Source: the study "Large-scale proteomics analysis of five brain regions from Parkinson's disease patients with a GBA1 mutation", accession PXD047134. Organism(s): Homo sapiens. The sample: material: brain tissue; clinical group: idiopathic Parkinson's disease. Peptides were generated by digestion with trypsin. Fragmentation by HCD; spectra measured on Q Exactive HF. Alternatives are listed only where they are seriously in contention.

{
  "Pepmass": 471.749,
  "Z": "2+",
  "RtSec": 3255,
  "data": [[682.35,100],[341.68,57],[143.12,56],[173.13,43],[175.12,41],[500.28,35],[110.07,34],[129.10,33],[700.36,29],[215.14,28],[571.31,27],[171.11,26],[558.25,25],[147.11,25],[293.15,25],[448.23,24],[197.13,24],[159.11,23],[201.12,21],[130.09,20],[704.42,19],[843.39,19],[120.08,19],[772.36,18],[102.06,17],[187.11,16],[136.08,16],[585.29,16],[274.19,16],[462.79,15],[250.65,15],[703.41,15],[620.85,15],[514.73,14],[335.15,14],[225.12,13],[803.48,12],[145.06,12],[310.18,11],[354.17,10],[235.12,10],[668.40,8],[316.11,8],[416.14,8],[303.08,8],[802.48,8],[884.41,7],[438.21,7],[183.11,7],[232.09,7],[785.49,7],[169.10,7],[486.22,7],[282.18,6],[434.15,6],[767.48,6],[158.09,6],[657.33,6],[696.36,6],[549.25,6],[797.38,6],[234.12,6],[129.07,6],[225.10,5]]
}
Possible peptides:
1) EIEAPEVR | 99%
Mods: none
Formula: C40H67N11O15
Theoretical neutral mass: 941.4818 Da
Intensity explained: 32%
From protein: Trafficking protein particle complex subunit 14 (TRAPPC14, Q8WVR3)
Position in protein: 178-185
Taxon: Homo sapiens
Neutral mass: 941.483 Da
Order taken from the database: E1-I2, E3-A4, P5-E6
Explained peaks: 682.35 is y6-H2O+, 341.68 is y6-H2O++, 175.12 is y1+, 500.28 is y4+, 700.36 is y6+, 215.14 is a2+, 102.06 is a1+, 274.19 is y2+, 250.65 is y4++, 225.12 is b2-H2O+, 354.17 is b3-H2O+, 158.09 is y1-NH3+
Likely interfering peptide: VADEAFYK, 2+, precursor 471.73. Ions: 147.11 is y1+, 171.11 is b2+, 310.18 is y2+, 486.22 is b5+, 657.33 is y5+, 772.36 is y6+, 843.39 is y7+